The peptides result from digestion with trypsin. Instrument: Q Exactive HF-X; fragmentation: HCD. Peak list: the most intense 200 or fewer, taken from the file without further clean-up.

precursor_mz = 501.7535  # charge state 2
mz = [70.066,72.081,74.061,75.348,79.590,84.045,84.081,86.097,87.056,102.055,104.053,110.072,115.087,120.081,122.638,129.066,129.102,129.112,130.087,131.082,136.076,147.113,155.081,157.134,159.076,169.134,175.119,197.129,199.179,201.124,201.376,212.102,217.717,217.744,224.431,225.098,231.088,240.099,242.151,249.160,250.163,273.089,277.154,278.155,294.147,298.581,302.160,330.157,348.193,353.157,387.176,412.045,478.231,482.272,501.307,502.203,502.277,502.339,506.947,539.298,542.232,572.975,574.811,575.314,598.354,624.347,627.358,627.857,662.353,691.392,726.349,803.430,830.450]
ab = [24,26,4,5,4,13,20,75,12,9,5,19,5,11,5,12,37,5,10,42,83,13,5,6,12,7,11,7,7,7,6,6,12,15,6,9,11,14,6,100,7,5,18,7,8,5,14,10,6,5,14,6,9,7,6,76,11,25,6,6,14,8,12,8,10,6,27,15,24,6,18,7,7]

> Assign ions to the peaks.
147.11 is y1 | 294.15 is y2 | 542.23 is y4 | 726.35 is y6 | 277.15 is b2 | 348.19 is b3 | 129.10 is y1-H2O | 130.09 is y1-NH3 | 478.23 is y4-CH4SO | 662.35 is y6-CH4SO | 249.16 is a2 | 74.06 is imm(T) | 84.08 is imm(K-NH3) | 86.10 is imm(L/I) | 104.05 is imm(M) | 136.08 is imm(Y) | 250.16 is a2 isotope | 278.16 is b2 isotope

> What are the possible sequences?
YIAITM[Oxidation]M[Oxidation]K
Match confidence: secure, 99%
Not ruled out: -

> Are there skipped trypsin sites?
Zero missed sites.

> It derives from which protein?
E3 ubiquitin-protein ligase MYCBP2 (Mycbp2, Q7TPH6), residues 2365 to 2372.

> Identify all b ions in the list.
b2 and b3.